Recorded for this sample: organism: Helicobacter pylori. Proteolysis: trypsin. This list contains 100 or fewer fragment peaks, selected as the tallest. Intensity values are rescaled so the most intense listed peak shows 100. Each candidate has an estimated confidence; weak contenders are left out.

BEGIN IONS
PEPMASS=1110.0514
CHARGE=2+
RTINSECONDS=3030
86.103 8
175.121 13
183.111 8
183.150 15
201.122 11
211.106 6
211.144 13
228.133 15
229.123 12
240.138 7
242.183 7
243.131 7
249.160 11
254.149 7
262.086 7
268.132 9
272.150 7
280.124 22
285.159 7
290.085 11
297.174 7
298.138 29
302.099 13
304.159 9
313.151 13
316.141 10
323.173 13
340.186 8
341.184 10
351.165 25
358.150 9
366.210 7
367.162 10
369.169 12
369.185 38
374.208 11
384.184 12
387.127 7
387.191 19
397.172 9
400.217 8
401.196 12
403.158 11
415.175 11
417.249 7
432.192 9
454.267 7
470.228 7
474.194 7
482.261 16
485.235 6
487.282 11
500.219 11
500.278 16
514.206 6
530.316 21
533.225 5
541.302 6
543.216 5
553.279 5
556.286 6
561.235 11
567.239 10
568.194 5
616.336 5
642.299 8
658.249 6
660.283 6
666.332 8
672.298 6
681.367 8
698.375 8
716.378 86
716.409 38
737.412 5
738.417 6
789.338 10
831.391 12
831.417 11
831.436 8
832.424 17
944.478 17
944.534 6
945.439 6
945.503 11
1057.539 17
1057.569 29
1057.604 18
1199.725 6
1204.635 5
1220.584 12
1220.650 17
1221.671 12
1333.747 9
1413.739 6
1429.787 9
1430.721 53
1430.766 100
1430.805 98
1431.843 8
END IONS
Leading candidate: EVSALC[Carbamidomethyl]EPLYLIDGELLER
How sure: 50%
Other possibilities: EVSAIC[Carbamidomethyl]EPLYLIDGELLER (50%)
Observed mass: 2218.088 Da
Marked peaks (best match): 175.121 (y1+); 304.159 (y2+); 417.249 (y3+); 716.409 (y6+); 831.417 (y7+); 1057.604 (y9+); 1220.650 (y10+); 1333.747 (y11+); 1430.805 (y12+); 229.123 (b2+); 387.191 (b4+); 500.278 (b5+); 789.338 (b7+); 400.217 (y3-NH3+); 698.375 (y6-H2O+); 1413.739 (y12-NH3+); 211.106 (b2-H2O+); 298.138 (b3-H2O+); 369.185 (b4-H2O+); 482.261 (b5-H2O+); 642.299 (b6-H2O+); 201.122 (a2+); 302.099 (int. DGE); 374.208 (int. PLY); 432.192 (int. SALC[Carbamidomethyl]); 500.219 (int. LC[Carbamidomethyl]EP)